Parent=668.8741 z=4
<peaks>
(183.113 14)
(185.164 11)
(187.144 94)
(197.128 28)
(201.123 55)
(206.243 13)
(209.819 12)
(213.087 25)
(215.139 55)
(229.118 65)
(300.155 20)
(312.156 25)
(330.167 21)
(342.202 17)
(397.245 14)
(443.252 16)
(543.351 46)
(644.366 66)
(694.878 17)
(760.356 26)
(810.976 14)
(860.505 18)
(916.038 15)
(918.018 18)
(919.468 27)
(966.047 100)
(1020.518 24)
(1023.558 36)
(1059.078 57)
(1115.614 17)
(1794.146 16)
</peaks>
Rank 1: IDLTIADPDVLNREWLHKPVTVK (0.90)
Molecular formula: C122H198N32O35
Error: -0.9 ppm
Matched intensity: 67%
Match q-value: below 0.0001
Protein match: Uncharacterized protein (CT0681, Q8KEK7)
Residues: 283-305
Neutral mass: 2671.467 Da
Peak annotations: 197.13 = internal-PV | 201.12 = a2 | 213.09 = internal-DP | 215.14 = y4-17^2+ | 229.12 = b2 | 300.16 = internal-IAD | 312.16 = internal-PDV | 330.17 = internal-DLT | 342.20 = b3 | 397.25 = internal-PVTV | 443.25 = b4 | 543.35 = y5 | 644.37 = y16^3+ | 966.05 = y16^2+ | 1023.56 = y17^2+ | 1059.08 = y18^2+ | 1115.61 = y19^2+

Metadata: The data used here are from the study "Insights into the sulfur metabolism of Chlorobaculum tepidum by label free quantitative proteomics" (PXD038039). The sample is from Chlorobaculum tepidum TLS. Experimental condition: material: whole cell lysate; time: 40 hours post incubation. Digestion: trypsin. The fragments were produced by HCD.